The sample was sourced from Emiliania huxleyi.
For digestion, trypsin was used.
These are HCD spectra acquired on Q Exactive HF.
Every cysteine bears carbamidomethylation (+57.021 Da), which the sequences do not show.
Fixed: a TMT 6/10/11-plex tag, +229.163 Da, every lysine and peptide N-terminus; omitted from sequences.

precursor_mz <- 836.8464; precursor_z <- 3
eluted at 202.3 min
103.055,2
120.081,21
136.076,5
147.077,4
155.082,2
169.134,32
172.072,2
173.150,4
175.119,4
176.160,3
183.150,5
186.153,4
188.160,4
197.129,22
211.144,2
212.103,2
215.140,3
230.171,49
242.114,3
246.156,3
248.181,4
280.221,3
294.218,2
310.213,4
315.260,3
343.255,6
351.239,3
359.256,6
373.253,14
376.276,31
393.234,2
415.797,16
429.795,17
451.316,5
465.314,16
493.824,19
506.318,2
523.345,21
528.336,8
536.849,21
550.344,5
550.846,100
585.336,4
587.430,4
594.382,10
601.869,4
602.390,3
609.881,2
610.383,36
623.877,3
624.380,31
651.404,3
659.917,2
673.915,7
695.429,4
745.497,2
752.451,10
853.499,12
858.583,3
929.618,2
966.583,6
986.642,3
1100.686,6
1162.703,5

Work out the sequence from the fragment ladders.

Precursor m/z = 836.8464, charge = 3+, neutral mass = 2507.517 Da.

y series, read from the C-terminus, starting from water plus a proton (19.018):
y1 376.276: +357.258 = K(+229.16)
y2 523.345: +147.069 = F
y3 594.382: +71.037 = A
y4 695.429: +101.047 = T
y5 752.451: +57.022 = G
y6 853.499: +101.048 = T
y7 966.583: +113.084 = L/I
y9 1162.703: +196.120 = possibly P + V (order not shown)
Taking the last y ion from MH+ leaves 1345.82 = an open gap

b ladder as read from the N-terminus, with a proton (1.007) as the base:
b1 587.430: +586.423 = K(+229.16) with the terminal +229.16
b3 745.497: +158.067 = possibly A + S, or G + T (order not shown)
b4 858.583: +113.086 = L/I
b5 929.618: +71.035 = A
b6 986.642: +57.024 = G
b7 1100.686: +114.044 = N

Across the two ladders, b 1100.686 to the complement of y 1162.703: 246.14 = possibly F + V (order not shown)

Combined: K<158.067>LAGN<246.14><196.120>LTGTAFK. These steps give only the mass of each gap. L = Leu or Ile.

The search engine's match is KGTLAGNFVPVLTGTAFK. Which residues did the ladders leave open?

Gap 158.067 -> GT (158.069)
Gap 246.14 -> FV (246.137)
Gap 196.120 -> PV (196.121)
Total: 2507.508 Da calculated, 2507.517 Da from the precursor.

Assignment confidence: 0.99
Fragment ions:
b7(2+)	550.85
intact tag	230.17
int VP-CO	169.13
b8(2+)	624.38
y1	376.28
int VP	197.13
immonium F	120.08
y2	523.35
b6(2+)	493.82
b4(2+)	429.80
b5(2+)	465.31
b3(2+)	373.25
y6	853.50
y3	594.38
y5	752.45
b9(2+)	673.92
y7	966.58
b7	1100.69
y9	1162.70
int PVL	310.21
y4	695.43
b1	587.43
b4	858.58
b6	986.64
int TL	215.14
int GN	172.07
b5	929.62
b3	745.50
b1(2+)	294.22
y2-NH3	506.32